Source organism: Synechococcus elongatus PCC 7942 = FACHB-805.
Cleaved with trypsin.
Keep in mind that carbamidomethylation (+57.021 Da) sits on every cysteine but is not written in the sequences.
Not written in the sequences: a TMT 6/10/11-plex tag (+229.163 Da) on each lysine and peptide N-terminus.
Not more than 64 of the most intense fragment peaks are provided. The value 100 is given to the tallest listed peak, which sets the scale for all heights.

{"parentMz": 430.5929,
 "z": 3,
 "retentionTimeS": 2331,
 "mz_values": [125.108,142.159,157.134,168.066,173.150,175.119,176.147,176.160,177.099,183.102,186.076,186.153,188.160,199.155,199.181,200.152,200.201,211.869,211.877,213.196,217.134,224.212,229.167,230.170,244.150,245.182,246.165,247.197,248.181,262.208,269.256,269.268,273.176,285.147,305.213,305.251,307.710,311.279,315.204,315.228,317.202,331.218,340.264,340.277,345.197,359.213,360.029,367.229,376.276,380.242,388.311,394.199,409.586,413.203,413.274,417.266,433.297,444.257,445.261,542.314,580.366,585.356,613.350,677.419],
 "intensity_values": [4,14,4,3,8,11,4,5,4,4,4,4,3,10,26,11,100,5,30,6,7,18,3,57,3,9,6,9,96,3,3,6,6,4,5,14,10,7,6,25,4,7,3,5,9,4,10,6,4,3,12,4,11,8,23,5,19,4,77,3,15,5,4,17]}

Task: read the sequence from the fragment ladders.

The precursor m/z of 430.5929 at charge 3+ translates to a neutral mass of 1288.757 Da.

y series, read from the C-terminus, beginning at water plus a proton (19.018):
y1 376.276: +357.258 = K(+229.16)
y2 433.297: +57.021 = G
y3 580.366: +147.069 = F
y4 677.419: +97.053 = P
From the last y ion to the intact peptide (MH+): 612.35 = a gap, left open

With a proton (1.007) as the starting point, the b ladder from the N-terminus reads:
b1 331.218: +330.211 = T with the terminal +229.16
b2 445.261: +114.043 = N
b3 542.314: +97.053 = P
b4 613.350: +71.036 = A

The matched peptide reads TNPAPFGK and has a calculated mass of 1288.755 Da.

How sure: near certain, 99%
Peaks accounted for:
445.261: b2
230.170: cleaved tag
433.297: y2
677.419: y4
580.366: y3
331.218: b1
585.356: a4
417.266: a2
376.276: y1
613.350: b4
542.314: b3